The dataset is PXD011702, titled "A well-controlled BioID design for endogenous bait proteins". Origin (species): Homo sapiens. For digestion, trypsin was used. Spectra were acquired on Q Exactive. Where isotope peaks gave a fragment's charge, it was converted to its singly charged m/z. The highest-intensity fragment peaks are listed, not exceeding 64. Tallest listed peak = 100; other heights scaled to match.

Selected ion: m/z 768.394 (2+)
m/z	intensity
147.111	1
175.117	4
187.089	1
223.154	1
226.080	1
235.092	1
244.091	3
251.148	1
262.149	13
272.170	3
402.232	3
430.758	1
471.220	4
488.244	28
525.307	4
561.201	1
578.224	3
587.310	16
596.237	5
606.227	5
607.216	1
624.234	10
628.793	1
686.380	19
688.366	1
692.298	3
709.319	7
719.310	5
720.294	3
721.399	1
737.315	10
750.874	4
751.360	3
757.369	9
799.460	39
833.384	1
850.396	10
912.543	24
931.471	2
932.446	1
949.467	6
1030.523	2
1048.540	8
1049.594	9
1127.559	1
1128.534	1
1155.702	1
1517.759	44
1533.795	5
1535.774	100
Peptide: ENENHLLVVPESR 0.99
Modifications: none
Molecular formula: C65H106N20O23
Backbone bonds with an ion: 9 of 12
Measured neutral mass: 1534.773 Da
Interpreted peaks: 1535.774 precursor; 799.460 y7; 488.244 y4; 912.543 y8; 686.380 y6; 587.310 y5; 262.149 y2; 850.396 b7; 624.234 b5; 737.315 b6; 1049.594 y9; 1048.540 b9; 709.319 a6; 949.467 b8; 596.237 a5; 719.310 b6-H2O; 606.227 b5-H2O; 525.307 y9++; 175.117 y1; 471.220 y4-NH3; 244.091 b2; 720.294 b6-NH3; 931.471 b8-H2O; 1030.523 b9-H2O; 833.384 b7-NH3; 223.154 internal-HL-CO; 226.080 b2-H2O; 251.148 internal-HL; 932.446 b8-NH3; 1127.559 b10-H2O; 607.216 b5-NH3